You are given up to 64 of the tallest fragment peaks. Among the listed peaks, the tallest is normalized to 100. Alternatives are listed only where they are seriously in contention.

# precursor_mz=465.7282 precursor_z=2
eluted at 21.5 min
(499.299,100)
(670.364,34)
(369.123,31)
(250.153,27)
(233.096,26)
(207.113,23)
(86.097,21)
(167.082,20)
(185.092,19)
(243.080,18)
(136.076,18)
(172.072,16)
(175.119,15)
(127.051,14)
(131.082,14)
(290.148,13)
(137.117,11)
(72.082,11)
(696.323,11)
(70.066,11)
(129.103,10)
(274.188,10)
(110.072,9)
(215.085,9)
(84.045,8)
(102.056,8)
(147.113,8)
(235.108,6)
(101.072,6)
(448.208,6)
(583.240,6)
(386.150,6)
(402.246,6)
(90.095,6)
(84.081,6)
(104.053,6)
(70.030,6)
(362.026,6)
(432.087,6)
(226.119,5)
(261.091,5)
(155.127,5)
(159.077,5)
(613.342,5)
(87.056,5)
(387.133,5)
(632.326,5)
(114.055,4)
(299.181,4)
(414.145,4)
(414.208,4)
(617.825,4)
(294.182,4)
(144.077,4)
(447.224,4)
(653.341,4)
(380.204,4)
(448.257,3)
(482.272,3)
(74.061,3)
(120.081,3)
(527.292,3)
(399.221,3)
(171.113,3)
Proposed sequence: EMGNPQVR - high
Molecular formula: C37H63N13O13S
Calculated mass: 929.4389 Da
Explained intensity: 49%
Bonds covered: 6 of 7
Source protein: Phosphatidylinositol-3-phosphatase SAC1 (Sac1, Q9W0I6)
Organism: Drosophila melanogaster
Fragment ions: 70.066 is imm P, 72.082 is imm V, 84.045 is imm E-H2O, 87.056 is imm N, 101.072 is imm Q, 102.056 is a1, 104.053 is imm M, 144.077 is internal-GN-CO, 172.072 is internal-GN, 175.119 is y1, 226.119 is internal-PQ, 233.096 is a2, 243.080 is b2-H2O, 250.153 is y4^2, 261.091 is b2, 274.188 is y2, 402.246 is y3, 414.145 is b4-H2O, 482.272 is y4-NH3, 499.299 is y4, 613.342 is y5, 653.341 is y6-NH3, 670.364 is y6

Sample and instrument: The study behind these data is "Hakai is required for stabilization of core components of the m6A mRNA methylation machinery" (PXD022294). Source organism: Drosophila melanogaster. The sample: strain: S2R+; material: cells; silac mix: Hakai knockdown (heavy) vs lacZ control knockdown (light), forward. Proteins were digested with trypsin. Tandem mass spectra were obtained on Q Exactive Plus by means of HCD fragmentation.